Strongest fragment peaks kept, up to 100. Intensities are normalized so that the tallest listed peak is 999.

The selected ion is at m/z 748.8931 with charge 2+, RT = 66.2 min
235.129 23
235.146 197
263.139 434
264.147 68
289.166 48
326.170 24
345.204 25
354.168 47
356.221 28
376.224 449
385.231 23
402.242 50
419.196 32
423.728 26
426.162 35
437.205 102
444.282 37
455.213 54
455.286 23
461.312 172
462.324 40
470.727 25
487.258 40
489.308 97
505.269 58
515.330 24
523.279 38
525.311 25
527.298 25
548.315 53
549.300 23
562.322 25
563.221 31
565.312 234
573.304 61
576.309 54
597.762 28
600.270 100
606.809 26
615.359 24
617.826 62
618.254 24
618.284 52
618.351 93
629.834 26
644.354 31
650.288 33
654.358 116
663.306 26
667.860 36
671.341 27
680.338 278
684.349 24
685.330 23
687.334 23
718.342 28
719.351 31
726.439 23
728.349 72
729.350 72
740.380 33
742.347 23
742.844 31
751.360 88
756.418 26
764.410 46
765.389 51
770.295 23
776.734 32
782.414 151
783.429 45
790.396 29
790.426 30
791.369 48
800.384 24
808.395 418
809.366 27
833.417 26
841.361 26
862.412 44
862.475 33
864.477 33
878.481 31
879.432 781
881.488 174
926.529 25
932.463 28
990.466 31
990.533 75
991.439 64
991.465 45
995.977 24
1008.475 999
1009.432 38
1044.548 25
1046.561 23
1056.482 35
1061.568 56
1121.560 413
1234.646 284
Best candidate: YVLIEAQDYLGGR (confident)
Modified residues: none; Calculated mass: 1495.7671 Da; Mass error: +3.0 ppm; Intensity explained: 61%; Cleavages seen: 8 of 12; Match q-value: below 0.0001
What each peak is: a2 235.146, b2 263.139, y3 289.166, internal LIE 356.221, b3 376.224, internal VLIE 455.286, a4 461.312, b4 489.308, y5 565.312, y11 2+ 617.826, b5 618.351, y6-NH3 663.306, y6 680.338, parent-NH3 2+ 740.380, y7-NH3 791.369, y7 808.395, y8-NH3 862.412, y8 879.432, y9-H2O 990.466, y9 1008.475, y10 1121.560, y11 1234.646

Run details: The sample was sourced from Adineta vaga. Conditions of this sample: material: whole animal soluble protein extract. Enzyme used for proteolysis: trypsin. Data were collected on timsTOF Pro.